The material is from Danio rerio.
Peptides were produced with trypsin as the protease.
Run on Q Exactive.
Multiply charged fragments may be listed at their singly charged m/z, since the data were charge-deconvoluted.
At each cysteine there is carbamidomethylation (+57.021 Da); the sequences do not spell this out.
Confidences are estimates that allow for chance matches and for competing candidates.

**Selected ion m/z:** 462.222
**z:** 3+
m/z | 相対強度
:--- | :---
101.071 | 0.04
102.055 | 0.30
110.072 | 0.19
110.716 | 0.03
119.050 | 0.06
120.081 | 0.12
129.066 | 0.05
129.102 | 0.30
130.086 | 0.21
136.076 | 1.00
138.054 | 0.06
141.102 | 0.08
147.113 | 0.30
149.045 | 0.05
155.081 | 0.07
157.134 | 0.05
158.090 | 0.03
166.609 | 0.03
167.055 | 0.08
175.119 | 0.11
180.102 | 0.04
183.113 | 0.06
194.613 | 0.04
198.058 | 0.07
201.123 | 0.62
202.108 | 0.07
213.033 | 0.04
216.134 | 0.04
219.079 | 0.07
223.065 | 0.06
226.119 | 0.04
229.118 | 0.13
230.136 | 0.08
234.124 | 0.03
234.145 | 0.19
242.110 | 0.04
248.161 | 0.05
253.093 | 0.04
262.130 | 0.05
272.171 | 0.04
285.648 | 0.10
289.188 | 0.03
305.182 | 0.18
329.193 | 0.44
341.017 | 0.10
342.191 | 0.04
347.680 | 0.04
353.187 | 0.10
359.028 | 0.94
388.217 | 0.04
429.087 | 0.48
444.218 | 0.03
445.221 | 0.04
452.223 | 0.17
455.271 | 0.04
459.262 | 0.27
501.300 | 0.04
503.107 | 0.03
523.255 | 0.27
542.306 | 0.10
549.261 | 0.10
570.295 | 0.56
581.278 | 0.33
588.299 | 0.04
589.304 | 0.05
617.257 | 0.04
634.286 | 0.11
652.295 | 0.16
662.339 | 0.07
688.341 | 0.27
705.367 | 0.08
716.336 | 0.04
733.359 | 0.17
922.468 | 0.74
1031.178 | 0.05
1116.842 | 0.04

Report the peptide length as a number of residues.
Residues: 12.

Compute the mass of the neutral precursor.
1383.644 Da, obtained as 3 × (m/z − 1.00728).

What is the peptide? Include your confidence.
1. DIRGQYEAM[+15.9949]ASK (confidence 0.99)

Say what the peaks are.
mz,ion
147.113,y1
234.145,y2
305.182,y3
452.223,y4
523.255,y5
262.130,y5++
652.295,y6
229.118,b2
570.295,b5
285.648,b5++
733.359,b6
129.102,y1-H2O
130.086,y1-NH3
216.134,y2-H2O
388.217,y4-CH4SO
588.299,y6-CH4SO
634.286,y6-H2O
716.336,b6-NH3
201.123,a2
542.306,a5
705.367,a6
342.191,internal RGQ
455.271,internal IRGQ
101.071,Q immonium
102.055,E immonium
136.076,Y immonium